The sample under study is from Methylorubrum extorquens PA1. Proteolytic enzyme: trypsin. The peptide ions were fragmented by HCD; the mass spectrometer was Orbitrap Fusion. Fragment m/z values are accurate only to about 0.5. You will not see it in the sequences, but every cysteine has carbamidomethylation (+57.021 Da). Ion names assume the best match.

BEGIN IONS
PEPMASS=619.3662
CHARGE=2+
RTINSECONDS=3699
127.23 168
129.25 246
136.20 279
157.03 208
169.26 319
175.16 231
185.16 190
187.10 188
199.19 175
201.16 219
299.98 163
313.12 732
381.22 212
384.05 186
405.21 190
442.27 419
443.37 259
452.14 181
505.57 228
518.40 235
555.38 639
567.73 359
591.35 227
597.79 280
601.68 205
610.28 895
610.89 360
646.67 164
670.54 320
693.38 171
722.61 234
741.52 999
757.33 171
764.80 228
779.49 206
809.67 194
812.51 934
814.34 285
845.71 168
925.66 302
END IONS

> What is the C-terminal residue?
Arginine, R.

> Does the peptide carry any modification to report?
No, there is none to report.

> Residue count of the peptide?
The peptide has 12 residues.

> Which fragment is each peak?
y1 +R = 175.16, y4 +PAV = 442.27, y5 +L = 555.38, y6 +D = 670.54, y7 +A = 741.52, y8 +A = 812.51, y9 +L = 925.66, b2 +LA = 185.16, b3 +Q = 313.12, b8-NH3 = 779.49, parent-H2O(2+) = 610.28

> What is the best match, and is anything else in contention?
{"LAQLAADLPAVR": "very high"}

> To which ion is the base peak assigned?
The peak at m/z 741.52 belongs to y7, i.e. the last 7 residues (ADLPAVR), charge 1+.

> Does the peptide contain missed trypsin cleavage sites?
No site was missed.

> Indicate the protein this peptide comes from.
Bifunctional acetate--CoA ligase family protein/GNAT family N-acetyltransferase (KEC54_27215, A0AAX3WEL0), residues 670 to 681; the same sequence is also encoded elsewhere (other genes: 1).